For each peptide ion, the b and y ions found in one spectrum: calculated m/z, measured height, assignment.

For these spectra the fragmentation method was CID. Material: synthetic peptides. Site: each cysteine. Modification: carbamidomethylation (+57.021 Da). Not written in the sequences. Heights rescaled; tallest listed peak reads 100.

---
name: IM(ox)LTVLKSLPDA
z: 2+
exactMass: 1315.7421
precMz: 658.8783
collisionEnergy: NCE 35
MZ: [261.127, 302.135, 374.211, 415.219, 475.258, 502.251, 508.315, 528.819, 556.841, 574.327, 602.336, 614.354, 630.346, 687.411, 743.430, 815.506, 842.498, 902.538, 943.546, 1015.622, 1056.630]
intensity: [12.00, 54.00, 8.00, 5.00, 6.00, 3.00, 2.00, 3.00, 18.01, 14.00, 12.00, 14.00, 100.00, 7.00, 38.99, 6.00, 17.00, 6.00, 24.00, 83.98, 37.01]
label: ["b2", "y3", "b3", "y4", "b4", "y5", "b9²⁺", "y10²⁺", "b10²⁺", "b5", "y11²⁺", "b11²⁺", "y6", "b6", "y7", "b7", "y8", "b8", "y9", "b9", "y10"]

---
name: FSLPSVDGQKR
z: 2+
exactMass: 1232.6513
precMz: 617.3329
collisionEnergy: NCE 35
MZ: [175.119, 235.108, 302.164, 303.214, 351.698, 395.214, 431.272, 443.741, 445.245, 488.294, 500.283, 530.277, 532.277, 543.799, 603.321, 631.345, 702.389, 746.372, 789.421, 886.474, 999.558, 1059.547, 1086.590]
intensity: [1.00, 3.00, 1.00, 3.00, 2.00, 4.00, 3.00, 100.00, 1.00, 18.01, 36.01, 2.00, 3.00, 8.00, 15.00, 1.00, 7.00, 3.00, 9.00, 62.01, 3.00, 1.00, 2.00]
label: ["y1", "b2", "y5²⁺", "y2", "y6²⁺", "y7²⁺", "y3", "y8²⁺", "b4", "y4", "y9²⁺", "b10²⁺", "b5", "y10²⁺", "y5", "b6", "y6", "b7", "y7", "y8", "y9", "b10", "y10"]

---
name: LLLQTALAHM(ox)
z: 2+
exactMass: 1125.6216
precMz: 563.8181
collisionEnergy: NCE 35
MZ: [166.053, 227.175, 303.112, 340.259, 374.149, 394.192, 450.734, 468.318, 481.295, 487.233, 507.276, 558.270, 569.366, 640.403, 659.318, 753.487, 787.377, 824.524, 900.461, 961.583, 1013.545]
intensity: [12.00, 64.99, 39.99, 28.00, 62.01, 16.00, 100.00, 34.01, 11.00, 83.01, 14.00, 20.00, 3.00, 38.99, 96.00, 27.00, 68.99, 14.00, 91.02, 36.01, 3.00]
label: ["y1", "b2", "y2", "b3", "y3", "y7²⁺", "y8²⁺", "b4", "b9²⁺", "y4", "y9²⁺", "y5", "b5", "b6", "y6", "b7", "y7", "b8", "y8", "b9", "y9"]

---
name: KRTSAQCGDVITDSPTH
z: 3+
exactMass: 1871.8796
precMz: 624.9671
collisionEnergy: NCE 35
MZ: [257.124, 272.664, 285.203, 336.693, 354.177, 385.688, 386.251, 416.708, 441.209, 445.219, 473.283, 502.733, 521.246, 544.320, 552.267, 556.236, 601.261, 608.809, 657.284, 659.333, 672.379, 716.846, 744.325, 760.362, 770.368, 808.888, 832.409, 859.412, 869.436, 872.900, 889.431, 984.463, 1004.458, 1041.485, 1103.526, 1201.515, 1216.610]
intensity: [5.00, 2.00, 1.00, 4.00, 11.00, 2.00, 2.00, 6.00, 38.99, 3.00, 2.00, 89.01, 1.00, 12.00, 100.00, 34.01, 10.00, 83.98, 99.02, 28.00, 13.00, 66.02, 2.00, 14.00, 83.01, 5.00, 3.00, 52.00, 29.00, 8.00, 2.00, 7.00, 9.00, 7.00, 7.00, 3.00, 2.00]
label: ["y2", "b5²⁺", "b2", "b6²⁺", "y3", "y7²⁺", "b3", "b7²⁺", "y4", "b8²⁺", "b4", "b9²⁺", "y10²⁺", "b5", "b10²⁺", "y5", "y11²⁺", "b11²⁺", "y6", "b12²⁺", "b6", "b13²⁺", "y14²⁺", "b14²⁺", "y7", "b15²⁺", "b7", "b16²⁺", "y8", "y16²⁺", "b8", "y9", "b9", "y10", "b10", "y11", "b11"]

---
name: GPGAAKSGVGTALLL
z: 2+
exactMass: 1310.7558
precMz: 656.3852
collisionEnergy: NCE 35
MZ: [212.103, 245.186, 283.140, 354.177, 358.270, 429.307, 442.235, 477.754, 482.272, 515.319, 530.355, 534.296, 550.837, 569.304, 579.348, 587.376, 590.838, 626.326, 627.874, 686.445, 725.394, 743.466, 782.416, 830.498, 883.463, 954.500, 958.593, 1029.630, 1067.584, 1100.667]
intensity: [1.23, 9.88, 3.70, 11.11, 3.70, 3.70, 2.47, 24.69, 16.05, 1.23, 2.47, 64.21, 6.17, 12.35, 2.47, 6.17, 100.00, 6.17, 7.41, 2.47, 20.98, 3.70, 6.17, 7.41, 11.11, 18.52, 6.17, 3.70, 35.79, 12.35]
label: ["b3", "y2", "b4", "b5", "y3", "y4", "b11²⁺", "b12²⁺", "b6", "y11²⁺", "y5", "b13²⁺", "y12²⁺", "b7", "y13²⁺", "y6", "b14²⁺", "b8", "y14²⁺", "y7", "b9", "y8", "b10", "y9", "b11", "b12", "y10", "y11", "b13", "y12"]

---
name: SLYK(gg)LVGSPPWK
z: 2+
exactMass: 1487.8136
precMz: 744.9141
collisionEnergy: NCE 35
MZ: [333.192, 364.187, 430.245, 527.298, 563.324, 578.822, 606.325, 614.330, 644.856, 671.351, 671.861, 701.398, 719.409, 770.420, 818.477, 875.499, 883.504, 962.531, 1059.583, 1125.641, 1156.636, 1288.705, 1342.715]
intensity: [2.00, 2.00, 7.00, 100.00, 11.00, 1.00, 13.00, 25.00, 30.00, 68.99, 28.00, 3.00, 21.00, 34.01, 40.99, 18.01, 30.00, 54.00, 3.00, 7.00, 1.00, 2.00, 9.00]
label: ["y2", "b3", "y3", "y4", "y9²⁺", "b10²⁺", "b4", "y5", "y10²⁺", "y6", "b11²⁺", "y11²⁺", "b5", "y7", "b6", "b7", "y8", "b8", "b9", "y9", "b10", "y10", "b11"]

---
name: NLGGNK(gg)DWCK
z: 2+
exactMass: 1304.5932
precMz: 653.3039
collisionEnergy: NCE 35
MZ: [228.134, 285.156, 307.143, 342.177, 425.697, 456.220, 482.719, 493.223, 511.230, 539.740, 580.251, 596.282, 608.250, 698.358, 813.385, 850.388, 964.431, 999.464, 1021.452, 1078.474, 1159.495]
intensity: [11.00, 4.00, 14.00, 2.00, 2.00, 3.00, 6.00, 27.00, 10.00, 100.00, 5.00, 79.00, 31.01, 6.00, 17.00, 9.00, 8.00, 5.00, 16.00, 77.00, 10.00]
label: ["b2", "b3", "y2", "b4", "y5²⁺", "b5", "y6²⁺", "y3", "y7²⁺", "y8²⁺", "b9²⁺", "y9²⁺", "y4", "b6", "b7", "y5", "y6", "b8", "y7", "y8", "b9"]

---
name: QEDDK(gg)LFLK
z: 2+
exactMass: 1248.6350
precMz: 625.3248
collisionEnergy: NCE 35
MZ: [258.108, 260.197, 260.678, 373.135, 381.747, 407.265, 439.261, 488.162, 495.730, 496.774, 520.349, 552.272, 561.295, 730.300, 762.487, 843.384, 877.514, 990.453, 992.541, 1103.537, 1121.584]
intensity: [8.00, 42.99, 6.00, 4.00, 11.00, 100.00, 43.99, 15.00, 2.00, 40.99, 68.02, 9.00, 9.00, 3.00, 98.00, 13.00, 24.00, 9.00, 39.99, 20.00, 3.00]
label: ["b2", "y2", "y4²⁺", "b3", "y5²⁺", "y3", "y6²⁺", "b4", "b7²⁺", "y7²⁺", "y4", "b8²⁺", "y8²⁺", "b5", "y5", "b6", "y6", "b7", "y7", "b8", "y8"]

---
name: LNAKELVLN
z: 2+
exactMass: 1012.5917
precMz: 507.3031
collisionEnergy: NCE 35
MZ: [228.134, 246.145, 299.171, 345.213, 384.734, 393.740, 427.266, 441.276, 450.761, 458.297, 556.309, 587.340, 669.393, 715.435, 768.461, 786.472, 881.545, 900.515]
intensity: [21.00, 52.00, 8.00, 15.00, 4.00, 1.00, 10.00, 20.00, 7.00, 3.00, 3.00, 5.00, 26.00, 13.00, 100.00, 40.99, 100.00, 5.00]
label: ["b2", "y2", "b3", "y3", "b7²⁺", "y7²⁺", "b4", "b8²⁺", "y8²⁺", "y4", "b5", "y5", "b6", "y6", "b7", "y7", "b8", "y8"]

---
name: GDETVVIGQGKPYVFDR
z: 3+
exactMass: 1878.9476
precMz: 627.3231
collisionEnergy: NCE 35
MZ: [302.098, 398.703, 403.146, 437.214, 462.751, 491.261, 502.214, 536.283, 542.785, 555.291, 583.801, 591.312, 601.283, 640.343, 689.878, 699.346, 714.367, 722.378, 739.412, 771.388, 789.936, 796.399, 853.425, 854.457, 899.447, 911.970, 956.468, 1084.563]
intensity: [2.00, 100.00, 5.00, 5.00, 6.00, 11.00, 25.00, 7.00, 21.00, 4.00, 47.00, 7.00, 32.01, 11.00, 83.01, 4.00, 34.01, 4.00, 24.00, 5.00, 13.00, 77.00, 1.00, 9.00, 6.00, 1.00, 2.00, 28.00]
label: ["b3", "y6²⁺", "b4", "y3", "y7²⁺", "y8²⁺", "b5", "y4", "b11²⁺", "y9²⁺", "y10²⁺", "b12²⁺", "b6", "y11²⁺", "y12²⁺", "y5", "b7", "b14²⁺", "y13²⁺", "b8", "y14²⁺", "y6", "b16²⁺", "y15²⁺", "b9", "y16²⁺", "b10", "b11"]

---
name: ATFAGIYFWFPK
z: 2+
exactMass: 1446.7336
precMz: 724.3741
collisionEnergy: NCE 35
MZ: [244.166, 320.160, 391.234, 444.226, 448.219, 529.279, 561.303, 564.797, 577.313, 638.332, 688.856, 871.435, 887.445, 1000.529, 1057.551, 1128.588, 1204.583, 1275.656, 1301.635]
intensity: [15.00, 4.00, 56.98, 2.00, 5.00, 2.00, 22.00, 1.00, 18.01, 43.99, 7.00, 13.00, 93.02, 18.99, 100.00, 25.00, 29.00, 5.00, 3.00]
label: ["y2", "b3", "y3", "y6²⁺", "b5", "y8²⁺", "b6", "y9²⁺", "y4", "y10²⁺", "y11²⁺", "b8", "y6", "y7", "y8", "y9", "b10", "y10", "b11"]

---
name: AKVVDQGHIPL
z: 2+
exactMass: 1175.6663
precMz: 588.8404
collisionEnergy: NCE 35
MZ: [200.139, 229.155, 299.208, 342.239, 398.276, 418.225, 474.767, 513.303, 523.293, 536.319, 641.362, 664.378, 779.405, 835.442, 878.473, 948.526, 977.541]
intensity: [2.00, 50.98, 2.00, 4.00, 3.00, 5.00, 7.00, 21.00, 7.00, 2.00, 1.00, 13.00, 6.00, 8.00, 5.00, 100.00, 7.00]
label: ["b2", "y2", "b3", "y3", "b4", "b8²⁺", "b9²⁺", "b5", "b10²⁺", "y5", "b6", "y6", "y7", "b8", "y8", "b9", "y9"]